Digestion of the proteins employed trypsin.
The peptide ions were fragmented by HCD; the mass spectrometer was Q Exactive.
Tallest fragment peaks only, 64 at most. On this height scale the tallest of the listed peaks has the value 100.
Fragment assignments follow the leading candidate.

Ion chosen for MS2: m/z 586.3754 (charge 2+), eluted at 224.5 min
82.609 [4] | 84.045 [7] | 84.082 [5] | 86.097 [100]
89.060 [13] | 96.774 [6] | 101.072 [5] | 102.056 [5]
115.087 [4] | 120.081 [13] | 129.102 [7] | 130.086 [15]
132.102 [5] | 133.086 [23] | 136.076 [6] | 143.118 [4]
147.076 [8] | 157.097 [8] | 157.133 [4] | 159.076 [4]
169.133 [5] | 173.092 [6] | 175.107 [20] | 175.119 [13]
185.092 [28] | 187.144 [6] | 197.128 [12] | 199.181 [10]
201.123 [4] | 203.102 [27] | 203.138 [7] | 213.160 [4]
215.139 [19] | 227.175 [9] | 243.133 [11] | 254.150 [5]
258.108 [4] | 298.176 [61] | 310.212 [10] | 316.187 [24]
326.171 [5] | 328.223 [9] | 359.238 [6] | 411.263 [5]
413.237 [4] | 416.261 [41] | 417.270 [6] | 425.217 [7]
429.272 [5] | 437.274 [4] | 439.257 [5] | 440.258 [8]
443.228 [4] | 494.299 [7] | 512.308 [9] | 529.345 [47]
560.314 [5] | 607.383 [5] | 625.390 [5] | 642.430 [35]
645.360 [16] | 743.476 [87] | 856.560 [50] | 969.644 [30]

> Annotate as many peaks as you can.
| m/z | ion |
|---|---|
| 86.097 | immonium L/I |
| 175.107 | a2 |
| 175.119 | y1 |
| 185.092 | b2-H2O |
| 187.144 | int TL-CO |
| 197.128 | int TL-H2O |
| 199.181 | int LL-CO |
| 203.102 | b2 |
| 215.139 | int TL |
| 227.175 | int LL |
| 298.176 | b3-H2O |
| 310.212 | int TLL-H2O |
| 316.187 | b3 |
| 328.223 | int TLL |
| 359.238 | y3 |
| 411.263 | b4-H2O |
| 416.261 | y4 |
| 429.272 | b4 |
| 512.308 | b5-H2O |
| 529.345 | y5 |
| 625.390 | b6-H2O |
| 642.430 | y6 |
| 743.476 | y7 |
| 856.560 | y8 |
| 969.644 | y9 |

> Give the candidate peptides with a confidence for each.
TTLLTLIGALR (confident)

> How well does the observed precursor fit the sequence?
The m/z calculates to 586.3741, so the error is +2.2 ppm.